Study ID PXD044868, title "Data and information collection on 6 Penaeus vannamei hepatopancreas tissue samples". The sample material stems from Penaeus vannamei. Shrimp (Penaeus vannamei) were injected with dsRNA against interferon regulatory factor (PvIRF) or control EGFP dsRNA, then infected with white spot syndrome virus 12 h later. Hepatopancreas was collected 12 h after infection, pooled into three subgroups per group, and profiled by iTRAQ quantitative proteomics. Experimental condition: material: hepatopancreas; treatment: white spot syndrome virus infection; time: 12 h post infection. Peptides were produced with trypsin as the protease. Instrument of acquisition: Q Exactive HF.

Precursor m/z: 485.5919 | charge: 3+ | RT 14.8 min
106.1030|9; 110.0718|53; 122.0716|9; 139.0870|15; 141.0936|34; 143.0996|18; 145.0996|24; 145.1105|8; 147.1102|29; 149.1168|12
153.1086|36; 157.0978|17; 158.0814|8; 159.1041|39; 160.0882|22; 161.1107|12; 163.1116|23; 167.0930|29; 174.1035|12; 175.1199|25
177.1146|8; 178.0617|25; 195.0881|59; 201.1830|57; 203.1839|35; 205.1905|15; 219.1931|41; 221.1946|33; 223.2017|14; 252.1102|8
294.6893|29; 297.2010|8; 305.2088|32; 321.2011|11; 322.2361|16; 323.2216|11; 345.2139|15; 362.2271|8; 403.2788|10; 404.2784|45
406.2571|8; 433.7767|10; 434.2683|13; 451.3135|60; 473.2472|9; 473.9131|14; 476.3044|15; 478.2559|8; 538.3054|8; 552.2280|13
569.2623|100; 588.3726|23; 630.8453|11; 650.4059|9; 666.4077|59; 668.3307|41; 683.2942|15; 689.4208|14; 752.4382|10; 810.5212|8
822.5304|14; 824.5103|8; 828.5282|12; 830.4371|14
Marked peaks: 451.3135: y1 +K(itraq8) | 588.3726: y2 +H | 294.6893: y2(2+) | 689.4208: y3 +T | 345.2139: y3(2+) | 538.3054: y7(2+) | 630.8453: y10(2+) +GGA | 195.0881: b2 +GH | 252.1102: b3 +G | 167.0930: a2 | 110.0718: imm. H | 305.2088: whole tag
Rank 1: GHGGAGDTLTHK(itraq8)
Confidence: confident
Could also be: none
Formula: C54[13C]7H99N20[15N]O20; Mass error: -2.9 ppm; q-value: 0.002; Measured neutral mass: 1453.754 Da